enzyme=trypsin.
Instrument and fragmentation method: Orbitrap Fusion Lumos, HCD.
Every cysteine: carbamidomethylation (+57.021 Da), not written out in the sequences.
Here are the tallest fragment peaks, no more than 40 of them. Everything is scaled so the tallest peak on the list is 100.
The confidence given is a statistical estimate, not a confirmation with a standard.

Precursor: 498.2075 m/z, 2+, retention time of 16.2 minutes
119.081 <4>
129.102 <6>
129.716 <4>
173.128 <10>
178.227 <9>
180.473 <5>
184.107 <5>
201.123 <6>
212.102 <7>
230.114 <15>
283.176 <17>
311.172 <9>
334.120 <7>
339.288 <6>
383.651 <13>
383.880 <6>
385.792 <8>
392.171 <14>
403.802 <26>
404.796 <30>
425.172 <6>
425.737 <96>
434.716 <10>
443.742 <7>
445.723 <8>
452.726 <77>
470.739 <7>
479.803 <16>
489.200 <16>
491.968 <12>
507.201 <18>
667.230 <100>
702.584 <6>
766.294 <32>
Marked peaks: y3 +CGR (392.171), y4 +D (507.201), y5 +C (667.230), y5^2 (334.120), y6 +V (766.294), y6^2 (383.651), b3 +AGT (230.114), y7-H2O^2 (425.172), b3-H2O (212.102), b4-H2O (311.172), precursor-H2O^2 (489.200)
Proposed sequence: AGTVCDCGR 99%
Modifications: only the fixed ones | Chemical formula: C36H62N14O15S2 | Monoisotopic mass: 994.3960 Da | Mass error: +4.4 ppm | Intensity explained: 38% | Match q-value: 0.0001 | Residues the ladder does not order: A1-T3, C7-R9